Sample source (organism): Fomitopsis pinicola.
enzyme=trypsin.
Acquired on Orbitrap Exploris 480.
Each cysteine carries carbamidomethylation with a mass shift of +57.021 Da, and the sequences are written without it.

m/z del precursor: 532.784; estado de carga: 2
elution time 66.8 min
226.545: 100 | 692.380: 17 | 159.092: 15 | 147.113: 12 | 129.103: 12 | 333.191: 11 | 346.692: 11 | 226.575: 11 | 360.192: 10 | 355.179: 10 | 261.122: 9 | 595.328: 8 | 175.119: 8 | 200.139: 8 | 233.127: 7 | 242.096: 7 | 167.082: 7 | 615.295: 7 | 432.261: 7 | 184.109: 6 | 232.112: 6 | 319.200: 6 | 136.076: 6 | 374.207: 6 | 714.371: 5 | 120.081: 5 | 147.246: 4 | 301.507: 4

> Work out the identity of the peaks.
y1-H2O = 129.103, immonium Y = 136.076, y1 = 147.113, immonium W = 159.092, a2 = 232.112, b2-H2O = 242.096, y2 = 333.191, y5++ = 346.692, b3-H2O = 355.179, int. PYV = 360.192, int. LPY = 374.207, y3 = 432.261, y4 = 595.328, b5-H2O = 615.295, y5 = 692.380, b6-H2O = 714.371

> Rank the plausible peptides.
  QMLPYVWK - 0.99

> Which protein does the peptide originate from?
Small ribosomal subunit protein uS2 (RPS0, A0A165LE41, Daedalea quercina), residues 34 to 41 (shared; other genes: 1).

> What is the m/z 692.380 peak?
m/z 692.380 is due to y5, that is, the last 5 residues (PYVWK), charge 1+.

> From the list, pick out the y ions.
y1, y2, y3, y4 and y5.